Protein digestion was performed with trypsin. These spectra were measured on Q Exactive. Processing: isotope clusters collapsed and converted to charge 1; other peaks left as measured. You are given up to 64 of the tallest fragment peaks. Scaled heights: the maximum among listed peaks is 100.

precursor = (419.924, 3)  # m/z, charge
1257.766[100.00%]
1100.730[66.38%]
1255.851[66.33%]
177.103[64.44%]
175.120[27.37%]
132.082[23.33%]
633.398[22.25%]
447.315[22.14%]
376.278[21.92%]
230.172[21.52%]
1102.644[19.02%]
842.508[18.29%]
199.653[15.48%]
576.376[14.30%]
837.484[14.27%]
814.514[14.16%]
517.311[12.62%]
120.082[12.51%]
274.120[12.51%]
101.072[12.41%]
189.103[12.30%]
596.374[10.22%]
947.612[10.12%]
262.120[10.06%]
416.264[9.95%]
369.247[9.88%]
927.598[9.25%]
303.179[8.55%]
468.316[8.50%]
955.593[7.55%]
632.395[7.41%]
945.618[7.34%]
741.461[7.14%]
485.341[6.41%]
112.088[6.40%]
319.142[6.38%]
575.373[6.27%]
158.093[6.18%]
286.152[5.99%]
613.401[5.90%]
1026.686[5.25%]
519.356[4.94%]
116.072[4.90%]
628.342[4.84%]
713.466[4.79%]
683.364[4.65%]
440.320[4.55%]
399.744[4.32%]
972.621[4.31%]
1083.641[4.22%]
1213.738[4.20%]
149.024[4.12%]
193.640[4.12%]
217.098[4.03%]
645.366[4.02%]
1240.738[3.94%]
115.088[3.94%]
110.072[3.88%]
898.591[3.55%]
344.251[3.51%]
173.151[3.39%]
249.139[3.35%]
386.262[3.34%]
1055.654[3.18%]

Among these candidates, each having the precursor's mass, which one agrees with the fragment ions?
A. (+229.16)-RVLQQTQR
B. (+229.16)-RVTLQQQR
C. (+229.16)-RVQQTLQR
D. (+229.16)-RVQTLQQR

Answer: C

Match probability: 0.99
Fragment annotation: 101.072 = imm. Q | 112.088 = imm. R-NH3 | 158.093 = y1-NH3 | 175.120 = y1 | 193.640 = b1++ | 230.172 = whole tag | 286.152 = y2-NH3 | 303.179 = y2 | 416.264 = y3 | 468.316 = b2-NH3 | 485.341 = b2 | 517.311 = y4 | 596.374 = b3-NH3 | 613.401 = b3 | 628.342 = y5-NH3 | 645.366 = y5 | 713.466 = a4 | 741.461 = b4 | 814.514 = a5 | 842.508 = b5 | 927.598 = a6 | 955.593 = b6 | 1257.766 = precursor